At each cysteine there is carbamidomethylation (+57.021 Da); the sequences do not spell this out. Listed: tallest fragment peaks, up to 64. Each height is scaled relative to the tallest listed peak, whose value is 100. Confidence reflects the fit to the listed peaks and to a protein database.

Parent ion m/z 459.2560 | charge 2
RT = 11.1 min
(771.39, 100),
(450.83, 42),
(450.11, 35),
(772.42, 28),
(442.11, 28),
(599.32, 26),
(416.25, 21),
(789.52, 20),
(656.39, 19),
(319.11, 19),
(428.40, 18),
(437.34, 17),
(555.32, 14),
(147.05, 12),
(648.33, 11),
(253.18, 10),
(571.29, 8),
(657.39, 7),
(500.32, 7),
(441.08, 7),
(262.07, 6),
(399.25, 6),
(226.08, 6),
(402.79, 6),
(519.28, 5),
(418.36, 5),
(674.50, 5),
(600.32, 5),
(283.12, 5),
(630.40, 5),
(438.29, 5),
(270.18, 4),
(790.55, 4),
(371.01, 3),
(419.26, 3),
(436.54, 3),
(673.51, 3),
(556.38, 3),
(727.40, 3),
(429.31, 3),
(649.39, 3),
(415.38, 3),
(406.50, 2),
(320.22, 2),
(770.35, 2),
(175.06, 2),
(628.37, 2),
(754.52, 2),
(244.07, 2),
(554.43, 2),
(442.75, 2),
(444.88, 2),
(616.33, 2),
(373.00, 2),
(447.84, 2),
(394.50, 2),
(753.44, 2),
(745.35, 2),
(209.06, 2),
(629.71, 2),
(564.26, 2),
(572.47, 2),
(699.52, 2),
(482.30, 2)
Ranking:
#1 IRETVGDK | secure
Modifications: none
Formula: C38H68N12O14
Calculated mass: 916.4978 Da
Intensity explained: 55%
Bonds covered: 7 of 7
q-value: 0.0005
Protein match: GMP synthase [glutamine-hydrolyzing] (guaA, P29727)
Neutral mass: 916.497 Da
Order taken from the database: none
Annotated peaks:
b_7+: 771.39
precursor-H2O++: 450.11
b_7+ iso1: 772.42
b_5+: 599.32
b_6+: 656.39
y_3+: 319.11
y_1+: 147.05
y_6+: 648.33
b_2-NH3+: 253.18
b_6+ iso1: 657.39
b_4+: 500.32
y_2+: 262.07
b_3+: 399.25
y_7++: 402.79
y_5+: 519.28
y_4+: 418.36
b_5+ iso1: 600.32
y_6-H2O+: 630.40
b_2+: 270.18
y_6+ iso1: 649.39
a_6+: 628.37
y_2-H2O+: 244.07
b_4-H2O+: 482.30

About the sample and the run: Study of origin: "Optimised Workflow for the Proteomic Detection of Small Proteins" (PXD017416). Species sampled: Bacillus subtilis subsp. subtilis str. 168. Recorded for this sample: strain: 168 trp+; material: cells; extract: Lys-C digest; method: LTQ Orbitrap Elite, CID. Fragmentation = CID. Expect fragment mass errors of up to 0.5 m/z.